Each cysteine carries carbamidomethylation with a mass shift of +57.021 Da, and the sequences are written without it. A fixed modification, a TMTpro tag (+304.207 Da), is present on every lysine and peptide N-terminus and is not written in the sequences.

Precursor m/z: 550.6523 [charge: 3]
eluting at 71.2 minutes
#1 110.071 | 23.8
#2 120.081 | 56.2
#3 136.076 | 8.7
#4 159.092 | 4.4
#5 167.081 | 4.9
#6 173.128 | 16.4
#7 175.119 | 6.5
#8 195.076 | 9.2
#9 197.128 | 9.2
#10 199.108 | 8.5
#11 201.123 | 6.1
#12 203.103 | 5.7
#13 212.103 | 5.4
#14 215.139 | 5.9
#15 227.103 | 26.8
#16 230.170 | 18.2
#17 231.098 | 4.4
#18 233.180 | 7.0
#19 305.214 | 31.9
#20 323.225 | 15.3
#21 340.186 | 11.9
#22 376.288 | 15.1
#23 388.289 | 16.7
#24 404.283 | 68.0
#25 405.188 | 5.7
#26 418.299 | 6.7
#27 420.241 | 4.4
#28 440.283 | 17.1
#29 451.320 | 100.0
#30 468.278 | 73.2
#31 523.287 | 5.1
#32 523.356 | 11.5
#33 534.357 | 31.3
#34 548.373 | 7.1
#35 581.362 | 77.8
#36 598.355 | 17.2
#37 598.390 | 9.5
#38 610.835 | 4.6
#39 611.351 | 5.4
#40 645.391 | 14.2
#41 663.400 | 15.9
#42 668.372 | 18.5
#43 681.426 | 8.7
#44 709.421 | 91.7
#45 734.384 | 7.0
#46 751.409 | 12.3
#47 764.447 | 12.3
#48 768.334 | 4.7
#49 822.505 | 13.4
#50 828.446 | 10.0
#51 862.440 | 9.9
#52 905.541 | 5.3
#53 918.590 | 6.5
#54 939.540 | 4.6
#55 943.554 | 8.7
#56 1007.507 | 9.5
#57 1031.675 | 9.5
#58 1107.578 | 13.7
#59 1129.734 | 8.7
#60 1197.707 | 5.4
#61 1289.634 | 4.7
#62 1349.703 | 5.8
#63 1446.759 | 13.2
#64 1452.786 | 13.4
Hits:
  YIQLTEM[Oxidation]K [near certain, 99%]
PTMs: oxidation on M7
Formula: C62[13C]14H126N12[15N]4O21S
Theoretical neutral mass: 1648.9355 Da
Precursor error: -0.3 ppm
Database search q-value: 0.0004
Protein: Tetratricopeptide repeat domain 9 (Ttc9, D3ZS76)
Protein positions: 262-269
Protein's organism: Rattus norvegicus
Ion assignments:
136.076	immonium Y
305.214	tag ion
440.283	a1
451.320	y1
468.278	b1
534.357	y2-64
581.362	b2
598.355	y2
663.400	y3-64
681.426	a3
709.421	b3
764.447	y4-64
822.505	b4
828.446	y4
905.541	b5-18

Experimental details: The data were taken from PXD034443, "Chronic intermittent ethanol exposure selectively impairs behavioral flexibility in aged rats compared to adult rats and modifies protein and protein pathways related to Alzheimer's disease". Sample source (organism): Rattus norvegicus. The sample: material: hippocampus; time: young adult (8 weeks old at start); tmt mix: ethanol gavage and water gavage rats; fraction: 9. Proteolysis: trypsin. Instrument | Q Exactive HF.